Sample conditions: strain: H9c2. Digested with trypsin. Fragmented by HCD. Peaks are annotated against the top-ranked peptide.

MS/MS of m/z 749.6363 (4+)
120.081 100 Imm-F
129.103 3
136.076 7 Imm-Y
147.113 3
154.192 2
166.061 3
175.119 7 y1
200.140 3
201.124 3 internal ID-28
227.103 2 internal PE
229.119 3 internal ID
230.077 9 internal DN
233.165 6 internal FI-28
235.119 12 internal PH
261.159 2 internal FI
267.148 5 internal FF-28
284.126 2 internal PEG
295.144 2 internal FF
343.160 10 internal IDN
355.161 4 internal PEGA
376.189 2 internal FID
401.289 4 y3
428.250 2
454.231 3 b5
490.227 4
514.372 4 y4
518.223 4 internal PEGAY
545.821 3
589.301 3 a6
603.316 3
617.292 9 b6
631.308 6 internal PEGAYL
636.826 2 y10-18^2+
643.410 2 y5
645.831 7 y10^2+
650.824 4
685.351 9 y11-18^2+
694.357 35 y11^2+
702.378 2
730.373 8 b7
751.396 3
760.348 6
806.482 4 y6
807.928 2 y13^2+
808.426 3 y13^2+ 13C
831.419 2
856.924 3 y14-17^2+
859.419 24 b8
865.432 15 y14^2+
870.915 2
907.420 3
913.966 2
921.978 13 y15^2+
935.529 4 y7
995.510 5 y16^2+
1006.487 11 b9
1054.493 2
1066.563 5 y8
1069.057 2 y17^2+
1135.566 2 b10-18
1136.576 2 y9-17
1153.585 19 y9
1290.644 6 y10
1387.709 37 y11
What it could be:
* VPEGAYLEFFIDNIPHSMEYEILIR: 0.90
Modifications: none; Chemical formula: C140H207N31O40S; Error: +10.8 ppm; Intensity explained: 89%; Cleavages seen: 18 of 24; Observed mass: 2994.516 Da